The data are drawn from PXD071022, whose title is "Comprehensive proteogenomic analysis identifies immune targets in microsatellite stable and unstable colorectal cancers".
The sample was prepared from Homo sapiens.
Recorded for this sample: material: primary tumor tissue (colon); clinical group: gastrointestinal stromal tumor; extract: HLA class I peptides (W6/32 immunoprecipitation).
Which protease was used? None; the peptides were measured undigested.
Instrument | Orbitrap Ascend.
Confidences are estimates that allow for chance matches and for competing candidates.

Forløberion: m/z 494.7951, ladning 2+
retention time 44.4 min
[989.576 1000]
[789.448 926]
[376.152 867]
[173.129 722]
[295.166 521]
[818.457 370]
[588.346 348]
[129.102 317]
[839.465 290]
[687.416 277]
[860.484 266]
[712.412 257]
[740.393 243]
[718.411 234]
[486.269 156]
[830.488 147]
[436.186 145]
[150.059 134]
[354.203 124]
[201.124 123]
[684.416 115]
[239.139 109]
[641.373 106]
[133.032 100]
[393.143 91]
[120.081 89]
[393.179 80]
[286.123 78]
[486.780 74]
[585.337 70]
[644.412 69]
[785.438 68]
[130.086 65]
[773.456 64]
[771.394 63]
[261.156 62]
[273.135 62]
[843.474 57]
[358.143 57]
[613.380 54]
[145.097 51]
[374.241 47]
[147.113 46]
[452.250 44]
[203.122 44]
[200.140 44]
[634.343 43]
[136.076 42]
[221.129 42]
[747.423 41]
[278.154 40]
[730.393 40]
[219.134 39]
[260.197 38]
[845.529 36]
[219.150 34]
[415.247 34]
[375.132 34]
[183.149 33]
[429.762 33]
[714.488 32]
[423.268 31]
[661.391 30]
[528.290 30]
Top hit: KAAGSSLLNK
ID confidence: 0.99
Chemical formula: C42H77N13O14 | Theoretical neutral mass: 987.5713 Da | Bond coverage: 7 of 9 | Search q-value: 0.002 | From protein: O-phosphoseryl-tRNA(Sec) selenium transferase (SEPSECS, Q9HD40) | Protein positions: 107-116 | Species: Homo sapiens | Measured neutral mass: 987.576 Da
Interpreted peaks:
ion	m/z
y1-H2O	129.10
y1-NH3	130.09
y1	147.11
b2	200.14
y2	261.16
y3	374.24
y6	661.39
y7	718.41
y8	789.45
y9	860.48